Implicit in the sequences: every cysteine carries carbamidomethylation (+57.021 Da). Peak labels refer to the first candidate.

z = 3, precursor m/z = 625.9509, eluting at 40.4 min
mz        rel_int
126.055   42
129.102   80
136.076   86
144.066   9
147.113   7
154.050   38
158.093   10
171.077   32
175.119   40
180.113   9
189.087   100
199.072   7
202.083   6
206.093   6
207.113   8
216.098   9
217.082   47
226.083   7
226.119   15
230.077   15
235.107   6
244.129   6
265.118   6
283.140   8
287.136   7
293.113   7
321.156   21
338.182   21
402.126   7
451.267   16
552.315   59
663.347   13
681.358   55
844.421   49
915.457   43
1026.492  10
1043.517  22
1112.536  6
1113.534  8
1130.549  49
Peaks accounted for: 175.119 y1 +R; 338.182 y2 +Y; 451.267 y3 +L; 552.315 y4 +T; 681.358 y5 +E; 844.421 y6 +Y; 915.457 y7 +A; 1043.517 y8 +Q; 1130.549 y9 +S; 217.082 b2 +SE; 158.093 y1-NH3; 321.156 y2-NH3; 663.347 y5-H2O; 1026.492 y8-NH3; 1112.536 y9-H2O; 199.072 b2-H2O; 189.087 a2; 202.083 internal ND-CO; 207.113 internal AY-CO; 216.098 internal SQ; 230.077 internal ND; 235.107 internal AY; 244.129 internal DK; 265.118 internal YE-CO; 287.136 internal SQA; 293.113 internal YE; 402.126 internal NDGD; 136.076 imm(Y); 1113.534 y9-H2O+i
First choice: SENDGDKSQAYETLYR, probability 0.99
PTMs: none
Molecular formula: C78H118N22O32
Bonds covered: 10 of 15
Source protein: Isoleucine--tRNA ligase (ileS, Q73JB2)
Protein positions: 777-792

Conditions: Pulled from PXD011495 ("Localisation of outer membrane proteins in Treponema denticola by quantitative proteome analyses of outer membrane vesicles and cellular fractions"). The sample under study is from Treponema denticola ATCC 35405. Recorded for this sample: strain: ATCC 35405. Protein cleavage by trypsin. Mass spectrometer Q Exactive, fragmentation HCD.